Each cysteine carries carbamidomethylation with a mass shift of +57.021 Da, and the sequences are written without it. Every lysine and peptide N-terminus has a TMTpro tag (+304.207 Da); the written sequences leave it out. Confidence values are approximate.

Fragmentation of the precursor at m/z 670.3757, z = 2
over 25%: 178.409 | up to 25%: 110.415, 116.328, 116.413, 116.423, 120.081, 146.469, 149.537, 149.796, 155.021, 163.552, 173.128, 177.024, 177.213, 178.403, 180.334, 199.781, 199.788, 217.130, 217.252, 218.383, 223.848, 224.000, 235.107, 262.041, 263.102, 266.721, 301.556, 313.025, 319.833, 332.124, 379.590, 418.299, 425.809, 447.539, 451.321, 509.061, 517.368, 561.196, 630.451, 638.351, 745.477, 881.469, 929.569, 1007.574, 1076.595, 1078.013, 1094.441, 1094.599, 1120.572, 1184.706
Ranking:
* IVIDFDSIN [secure, 98%]
Modifications: only the fixed ones; Formula: C55[13C]7H99N11[15N]2O19; Monoisotopic mass: 1338.7356 Da; Share of listed intensity explained: 24%; Bonds covered: 6 of 8; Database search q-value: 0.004; Source protein: Deoxycytidylate deaminase (DCTD, P32321); Position in protein: 162-170; Precursor neutral mass: 1338.737 Da; Cleavage: one end was not made by the enzyme; Order taken from the database: F5-D6, I8-N9
Identified fragments:
| m/z | ion |
|---|---|
| 418.299 | b1 |
| 517.368 | b2 |
| 630.451 | b3 |
| 745.477 | b4 |
| 1007.574 | b6 |
| 1094.599 | b7 |
| 1076.595 | b7-H2O |
| 120.081 | Imm-F |

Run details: The biological material was derived from Homo sapiens. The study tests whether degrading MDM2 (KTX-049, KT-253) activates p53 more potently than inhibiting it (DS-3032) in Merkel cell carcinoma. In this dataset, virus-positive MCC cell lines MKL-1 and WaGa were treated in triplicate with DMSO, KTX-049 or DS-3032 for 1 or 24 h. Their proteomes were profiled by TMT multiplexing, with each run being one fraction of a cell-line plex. Digested with trypsin. Instrument: Orbitrap Fusion Lumos (fragmentation by HCD).